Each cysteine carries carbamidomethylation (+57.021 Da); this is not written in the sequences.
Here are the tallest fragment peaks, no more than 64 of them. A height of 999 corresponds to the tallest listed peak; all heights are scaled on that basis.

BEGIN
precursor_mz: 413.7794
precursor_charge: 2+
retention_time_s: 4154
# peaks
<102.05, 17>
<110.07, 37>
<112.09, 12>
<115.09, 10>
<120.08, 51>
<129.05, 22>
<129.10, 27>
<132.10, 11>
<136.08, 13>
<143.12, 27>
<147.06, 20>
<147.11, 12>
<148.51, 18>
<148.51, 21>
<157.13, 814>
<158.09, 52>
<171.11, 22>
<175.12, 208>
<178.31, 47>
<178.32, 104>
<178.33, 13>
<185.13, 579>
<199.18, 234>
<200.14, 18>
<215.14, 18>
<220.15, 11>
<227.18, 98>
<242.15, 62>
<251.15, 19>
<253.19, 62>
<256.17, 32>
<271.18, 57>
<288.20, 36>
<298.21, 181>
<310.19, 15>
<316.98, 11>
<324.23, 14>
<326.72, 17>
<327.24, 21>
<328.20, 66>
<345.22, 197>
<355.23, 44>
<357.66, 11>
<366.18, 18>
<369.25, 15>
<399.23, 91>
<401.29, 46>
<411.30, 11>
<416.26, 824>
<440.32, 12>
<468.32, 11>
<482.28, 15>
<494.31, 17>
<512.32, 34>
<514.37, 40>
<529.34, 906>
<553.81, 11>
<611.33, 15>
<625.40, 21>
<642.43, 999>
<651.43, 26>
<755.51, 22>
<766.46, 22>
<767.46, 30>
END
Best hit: ALLLAGIR (confidence 98%)
Formula: C38H71N11O9
Calculated mass: 825.5436 Da
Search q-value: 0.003
Assigned peaks: [(112.09, "imm(R-17)"), (143.12, "internal GI-28"), (157.13, "a2"), (158.09, "y1-17"), (171.11, "internal GI"), (175.12, "y1"), (185.13, "b2"), (199.18, "internal LL-28"), (227.18, "internal LL"), (242.15, "internal LAG"), (271.18, "y2-17"), (288.20, "y2"), (298.21, "b3"), (328.20, "y3-17"), (345.22, "y3"), (355.23, "internal LLAG"), (399.23, "y4-17"), (411.30, "b4"), (416.26, "y4"), (512.32, "y5-17"), (529.34, "y5"), (625.40, "y6-17"), (642.43, "y6"), (755.51, "y7")]
Looks chimeric with: IENLDHLIIR, 3+, precursor 412.58. Ions: y3 401.29, y4 514.37, y5 651.43, y6 766.46

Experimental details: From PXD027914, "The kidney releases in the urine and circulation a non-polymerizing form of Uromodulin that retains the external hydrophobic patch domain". Experimental condition: organism: Homo sapiens; method: Orbitrap Fusion Lumos, trypsin digest, EThcD. The peptides come from proteins digested with trypsin. For these spectra the fragmentation method was HCD.